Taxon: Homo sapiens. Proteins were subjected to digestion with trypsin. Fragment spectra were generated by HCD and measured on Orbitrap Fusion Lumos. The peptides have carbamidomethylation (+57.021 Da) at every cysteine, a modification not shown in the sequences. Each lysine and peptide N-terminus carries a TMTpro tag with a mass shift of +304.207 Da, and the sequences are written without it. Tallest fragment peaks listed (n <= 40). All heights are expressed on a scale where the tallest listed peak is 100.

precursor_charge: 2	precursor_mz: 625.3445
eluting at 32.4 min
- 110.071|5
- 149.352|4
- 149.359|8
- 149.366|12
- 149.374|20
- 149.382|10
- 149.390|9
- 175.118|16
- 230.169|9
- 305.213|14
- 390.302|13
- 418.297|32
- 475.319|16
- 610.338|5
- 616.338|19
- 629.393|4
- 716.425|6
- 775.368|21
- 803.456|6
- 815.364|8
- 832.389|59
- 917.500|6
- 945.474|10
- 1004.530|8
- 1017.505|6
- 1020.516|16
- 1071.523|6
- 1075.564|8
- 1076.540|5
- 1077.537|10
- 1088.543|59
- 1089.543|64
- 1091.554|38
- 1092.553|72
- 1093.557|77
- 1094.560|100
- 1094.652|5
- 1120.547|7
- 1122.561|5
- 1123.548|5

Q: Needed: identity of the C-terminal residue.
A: Arginine (R)

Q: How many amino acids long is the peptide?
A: 11 residues.

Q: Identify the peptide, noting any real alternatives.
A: LGPGSSGGSAR
Conf.: 99%

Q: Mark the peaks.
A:
832.39 → y10
418.30 → b1
775.37 → y9
616.34 → parent-H2O 2+
475.32 → b2
175.12 → y1
305.21 → intact tag
390.30 → a1
1004.53 → b9
815.36 → y10-NH3
1075.56 → b10
716.43 → b5
803.46 → b6
917.50 → b8
629.39 → b4

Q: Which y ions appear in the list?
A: y1, y9 and y10.

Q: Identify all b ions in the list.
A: b1, b2, b4, b5, b6, b8, b9 and b10.